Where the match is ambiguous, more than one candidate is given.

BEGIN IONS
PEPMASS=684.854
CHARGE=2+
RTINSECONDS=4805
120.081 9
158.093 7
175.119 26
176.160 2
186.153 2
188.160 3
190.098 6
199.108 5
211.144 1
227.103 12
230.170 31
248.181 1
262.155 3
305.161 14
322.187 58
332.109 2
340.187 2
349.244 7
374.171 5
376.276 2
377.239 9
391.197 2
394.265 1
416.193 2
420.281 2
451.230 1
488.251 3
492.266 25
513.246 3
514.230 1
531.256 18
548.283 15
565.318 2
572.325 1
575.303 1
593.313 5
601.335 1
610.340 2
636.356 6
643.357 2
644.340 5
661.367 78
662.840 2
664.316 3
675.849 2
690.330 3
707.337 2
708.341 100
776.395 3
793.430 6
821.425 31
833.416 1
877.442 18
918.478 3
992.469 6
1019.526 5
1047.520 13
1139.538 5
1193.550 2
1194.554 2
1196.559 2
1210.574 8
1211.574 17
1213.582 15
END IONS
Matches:
#1 (tmt)-FDTDLPEFR [almost certain]
Monoisotopic mass: 1367.6924 Da | Bond coverage: 8 of 8 | Protein: Xylulose kinase (Dmel\CG3534, Q9VEQ0)
Labelled peaks: 175.119 is y1; 322.187 is y2; 451.230 is y3; 548.283 is y4; 661.367 is y5; 776.395 is y6; 877.442 is y7; 992.469 is y8; 377.239 is b1; 492.266 is b2; 593.313 is b3; 708.341 is b4; 821.425 is b5; 918.478 is b6; 1047.520 is b7; 158.093 is y1-NH3; 305.161 is y2-NH3; 531.256 is y4-NH3; 643.357 is y5-H2O; 644.340 is y5-NH3; 575.303 is b3-H2O; 690.330 is b4-H2O; 349.244 is a1; 565.318 is a3; 793.430 is a5; 1019.526 is a7; 675.849 is parent-H2O^2+; 199.108 is int. PE-CO; 211.144 is int. LP; 227.103 is int. PE; 332.109 is int. DTD; 340.187 is int. LPE; 374.171 is int. PEF; 120.081 is immonium F; 230.170 is whole tag

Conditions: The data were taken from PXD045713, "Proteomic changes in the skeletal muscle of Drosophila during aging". Species of origin: Drosophila melanogaster. Experimental condition: run type: fraction series; strain: w1118; material: thorax (skeletal muscle), male; mixed conditions: age 1 week and 8 weeks; fraction: 13. The digest was prepared with trypsin. Fragmentation was carried out by HCD, with Orbitrap Fusion as the instrument.